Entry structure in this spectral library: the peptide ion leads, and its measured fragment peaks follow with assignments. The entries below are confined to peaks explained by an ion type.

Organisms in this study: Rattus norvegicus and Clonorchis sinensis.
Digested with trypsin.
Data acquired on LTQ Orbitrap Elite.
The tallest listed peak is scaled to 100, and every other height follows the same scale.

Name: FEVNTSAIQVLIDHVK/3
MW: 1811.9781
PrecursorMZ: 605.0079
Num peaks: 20
110.072 30 imm. H
120.081 100 imm. F
129.104 15 y1-18
130.088 7 y1-17
147.115 11 y1
216.101 13 internal NT
225.102 11 internal DH-28
237.139 13 internal HV
249.125 37 a2
253.098 19 internal DH
277.120 24 b2
366.183 18 internal IDH
383.247 20 y3
479.270 8 internal LIDH
498.276 16 y4
611.362 12 y5
724.444 15 y6
823.510 12 y7
934.543 7 y8-17
951.559 10 y8
Match confidence: very strong, 99%

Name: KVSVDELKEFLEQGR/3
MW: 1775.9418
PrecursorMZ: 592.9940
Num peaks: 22
101.071 12 imm. Q
102.055 13 imm. E
112.087 12 imm. R-17
120.081 93 imm. F
158.093 30 y1-17
175.120 53 y1
200.175 14 a2
210.160 13 b2-18
211.146 28 b2-17
228.170 16 b2
232.142 27 y2
302.137 34 internal SVD
315.131 50 internal EQG
344.147 14 internal VDE
358.162 16 internal DEL
360.200 51 y3
431.180 14 internal SVDE
489.245 43 y4
602.330 54 y5
749.398 85 y6
878.441 100 y7
1006.536 60 y8
Match confidence: very strong, 99%

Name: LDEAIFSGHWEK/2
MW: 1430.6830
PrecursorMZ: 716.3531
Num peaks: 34
102.056 19 imm. E
110.072 90 imm. H
120.081 40 imm. F
129.103 66 y1-18
130.087 23 y1-17
147.114 34 y1
159.092 19 imm. W
167.094 11 internal GH-28
173.093 9 internal EA-28
195.089 17 internal GH
201.088 17 internal EA
201.124 44 a2
217.082 11 internal DE-28
229.120 100 b2
233.166 10 internal IF-28
245.078 38 internal DE
258.147 7 y2-18
261.159 9 internal IF
264.111 8 internal SGH-18
276.156 7 y2
282.121 24 internal SGH
296.153 12 internal HW-28
316.115 32 internal DEA
324.148 14 internal HW
358.161 29 b3
381.170 9 internal GHW
429.193 30 internal FSGH
462.238 19 y3
468.202 12 internal SGHW
599.295 8 y4
656.320 8 y5
743.352 12 y6
890.420 17 y7
1003.502 7 y8
Match confidence: very strong, 99%